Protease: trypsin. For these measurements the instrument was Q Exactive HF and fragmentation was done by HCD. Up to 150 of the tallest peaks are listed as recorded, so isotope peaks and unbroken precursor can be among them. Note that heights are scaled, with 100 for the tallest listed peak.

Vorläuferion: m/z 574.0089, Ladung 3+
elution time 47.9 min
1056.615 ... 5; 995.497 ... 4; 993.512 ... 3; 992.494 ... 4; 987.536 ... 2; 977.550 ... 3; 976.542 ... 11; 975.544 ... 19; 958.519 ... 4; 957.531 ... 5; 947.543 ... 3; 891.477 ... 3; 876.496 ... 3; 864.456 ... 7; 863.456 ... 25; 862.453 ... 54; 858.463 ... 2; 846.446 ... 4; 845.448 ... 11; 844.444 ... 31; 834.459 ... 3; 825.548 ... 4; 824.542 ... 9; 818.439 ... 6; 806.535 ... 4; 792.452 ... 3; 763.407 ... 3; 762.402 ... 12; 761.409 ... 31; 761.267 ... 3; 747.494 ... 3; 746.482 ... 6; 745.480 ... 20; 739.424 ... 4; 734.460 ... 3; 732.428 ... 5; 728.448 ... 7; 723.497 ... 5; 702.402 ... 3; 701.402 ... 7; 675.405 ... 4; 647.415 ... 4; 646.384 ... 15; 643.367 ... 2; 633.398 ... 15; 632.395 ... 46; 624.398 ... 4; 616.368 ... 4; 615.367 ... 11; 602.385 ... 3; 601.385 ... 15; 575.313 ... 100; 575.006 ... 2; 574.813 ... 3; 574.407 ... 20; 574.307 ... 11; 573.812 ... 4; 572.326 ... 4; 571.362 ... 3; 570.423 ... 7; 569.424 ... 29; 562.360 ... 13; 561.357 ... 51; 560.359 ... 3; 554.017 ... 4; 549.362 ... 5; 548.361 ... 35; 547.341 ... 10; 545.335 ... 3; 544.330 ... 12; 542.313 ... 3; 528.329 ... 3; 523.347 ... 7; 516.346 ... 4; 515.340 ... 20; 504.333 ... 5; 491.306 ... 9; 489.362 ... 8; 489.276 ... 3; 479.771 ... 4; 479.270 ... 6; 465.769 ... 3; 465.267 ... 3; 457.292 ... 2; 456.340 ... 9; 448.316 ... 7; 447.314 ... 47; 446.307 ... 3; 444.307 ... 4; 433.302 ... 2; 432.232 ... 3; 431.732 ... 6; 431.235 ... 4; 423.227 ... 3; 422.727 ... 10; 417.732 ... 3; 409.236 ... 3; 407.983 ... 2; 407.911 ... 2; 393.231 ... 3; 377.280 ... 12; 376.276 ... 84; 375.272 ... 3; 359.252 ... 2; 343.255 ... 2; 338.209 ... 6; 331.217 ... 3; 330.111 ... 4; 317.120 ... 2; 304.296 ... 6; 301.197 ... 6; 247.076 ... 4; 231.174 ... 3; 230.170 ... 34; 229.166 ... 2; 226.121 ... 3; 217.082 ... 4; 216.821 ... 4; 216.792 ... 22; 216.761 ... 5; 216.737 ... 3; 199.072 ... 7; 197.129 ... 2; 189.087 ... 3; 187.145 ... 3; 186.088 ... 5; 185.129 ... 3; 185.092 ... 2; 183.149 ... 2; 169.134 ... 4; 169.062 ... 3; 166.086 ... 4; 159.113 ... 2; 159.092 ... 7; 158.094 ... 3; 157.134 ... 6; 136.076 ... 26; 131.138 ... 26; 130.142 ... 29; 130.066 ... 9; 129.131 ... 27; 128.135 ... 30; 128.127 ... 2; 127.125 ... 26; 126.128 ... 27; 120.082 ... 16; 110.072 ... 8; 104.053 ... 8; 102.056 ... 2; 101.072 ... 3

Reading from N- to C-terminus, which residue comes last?
K, that is, lysine.

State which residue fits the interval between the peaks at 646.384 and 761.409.
With a residue mass of 115.027, aspartate (D) matches the gap of 115.025.

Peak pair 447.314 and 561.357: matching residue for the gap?
Gap of 114.043 observed, consistent with residue mass 114.043 for asparagine (N).

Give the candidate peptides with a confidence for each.
(tmt)-TLAMDTILANAK(tmt)
How sure: 99%
Also possible: none

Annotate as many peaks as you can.
- 104.053: M immonium
- 126.128: tag reporter
- 127.125: tag reporter
- 128.127: tag reporter
- 128.135: tag reporter
- 129.131: tag reporter
- 130.142: tag reporter
- 131.138: tag reporter
- 157.134: int LA-CO
- 158.094: int AN-CO
- 185.129: int LA
- 186.088: int AN
- 189.087: int DT-CO
- 199.072: int DT-H2O
- 217.082: int DT
- 230.170: whole tag
- 231.174: whole tag iso1
- 247.076: int MD
- 331.217: b1+
- 359.252: y1-NH3+
- 376.276: y1+
- 377.280: y1+ iso1
- 444.307: b2+
- 447.314: y2+
- 448.316: y2+ iso1
- 515.340: b3+
- 516.346: b3+ iso1
- 544.330: y3-NH3+
- 545.335: y3-NH3+ iso1
- 561.357: y3+
- 562.360: y3+ iso1
- 615.367: y4-NH3+
- 616.368: y4-NH3+ iso1
- 632.395: y4+
- 633.398: y4+ iso1
- 646.384: b4+
- 728.448: y5-NH3+
- 745.480: y5+
- 746.482: y5+ iso1
- 761.409: b5+
- 834.459: a6+
- 844.444: b6-H2O+
- 845.448: b6-H2O+ iso1
- 846.446: b6-H2O+ iso2
- 862.453: b6+
- 863.456: b6+ iso1
- 864.456: b6+ iso2
- 947.543: a7+
- 957.531: b7-H2O+
- 975.544: b7+
- 976.542: b7+ iso1
- 977.550: b7+ iso2
- 1056.615: y8-H2O+

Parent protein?
Glucosamine-6-phosphate isomerase (Gnpda2, F7FL82), residues 161 to 172.

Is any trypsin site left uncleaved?
None present.

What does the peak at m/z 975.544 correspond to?
At m/z 975.544: b7+, corresponding to the first 7 residues (TLAMDTI), charge 1+.

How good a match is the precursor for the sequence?
+2.5 ppm, based on a calculated m/z of 574.0075.